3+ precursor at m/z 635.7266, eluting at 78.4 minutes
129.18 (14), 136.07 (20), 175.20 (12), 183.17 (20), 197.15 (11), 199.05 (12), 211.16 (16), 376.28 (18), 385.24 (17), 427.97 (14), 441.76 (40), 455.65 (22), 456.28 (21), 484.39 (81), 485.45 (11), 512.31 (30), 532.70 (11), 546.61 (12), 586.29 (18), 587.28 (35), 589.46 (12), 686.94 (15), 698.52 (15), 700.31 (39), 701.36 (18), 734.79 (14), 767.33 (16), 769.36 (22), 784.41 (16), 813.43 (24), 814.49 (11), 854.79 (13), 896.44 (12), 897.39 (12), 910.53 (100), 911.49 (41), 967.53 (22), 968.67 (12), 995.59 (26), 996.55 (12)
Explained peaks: y1 +R (175.20), y5 (587.28), y6 +I (700.31), y7 +L (813.43), y8 +P (910.53), y8^2+ (455.65), b6 (769.36), b7^2+ +L (441.76), b8 +L (995.59), b6^2+ or y3-NH3 (385.24), b4 or y9^2+ (512.31), y6 13C (701.36), y7 13C (814.49), y8 13C (911.49), b8 13C (996.55)
Assignment: RELLKELLPLIGQNLR
Probability: 99%
Mods: none; Formula: C86H153N25O23; Theoretical neutral mass: 1904.1571 Da; Backbone bonds with an ion: 7 of 15; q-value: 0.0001

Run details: The specimen is from Xenopus laevis. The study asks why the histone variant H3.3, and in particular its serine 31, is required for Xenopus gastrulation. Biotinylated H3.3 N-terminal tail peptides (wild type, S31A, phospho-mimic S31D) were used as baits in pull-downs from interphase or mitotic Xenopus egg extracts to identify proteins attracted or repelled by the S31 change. Sample conditions: material: egg extract; extract: biotinylated H3.3 N-terminal tail peptide pull-down, streptavidin beads. Proteins were digested with trypsin. The peptide ions were fragmented by HCD; the mass spectrometer was Orbitrap Fusion. Fragment masses are of low resolution, good to about 0.5 m/z.